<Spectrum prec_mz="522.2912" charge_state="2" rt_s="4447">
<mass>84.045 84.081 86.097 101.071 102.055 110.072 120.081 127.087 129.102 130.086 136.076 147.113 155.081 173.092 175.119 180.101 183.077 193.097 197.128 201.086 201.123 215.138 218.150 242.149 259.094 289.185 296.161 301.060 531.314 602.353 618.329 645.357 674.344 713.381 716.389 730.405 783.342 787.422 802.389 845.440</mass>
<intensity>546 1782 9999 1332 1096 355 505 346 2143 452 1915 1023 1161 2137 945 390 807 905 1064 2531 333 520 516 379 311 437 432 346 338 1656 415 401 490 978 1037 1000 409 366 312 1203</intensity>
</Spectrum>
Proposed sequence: EAIQAEIAAK - 0.99
Modified residues: none | Calculated mass: 1042.5659 Da | Backbone bonds with an ion: 7 of 9 | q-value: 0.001 | Order not fixed by the main ion series: E1-A2, E6-I7
Peak identities: y1+ at 147.11, y2+ at 218.15, y3+ at 289.19, y5+ at 531.31, y6+ at 602.35, y7+ at 730.41, b2+ at 201.09, y1-H2O+ at 129.10, y1-NH3+ at 130.09, y2-NH3+ at 201.12, y7-NH3+ at 713.38, b2-H2O+ at 183.08, b3-H2O+ at 296.16, a1+ at 102.06, a2+ at 173.09, internal IQ at 242.15, immonium E-H2O at 84.05, immonium K-NH3 at 84.08, immonium L/I at 86.10, immonium Q at 101.07

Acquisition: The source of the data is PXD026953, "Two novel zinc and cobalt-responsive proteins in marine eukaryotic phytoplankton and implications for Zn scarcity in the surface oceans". The sample was digested using trypsin. Acquired on Q Exactive.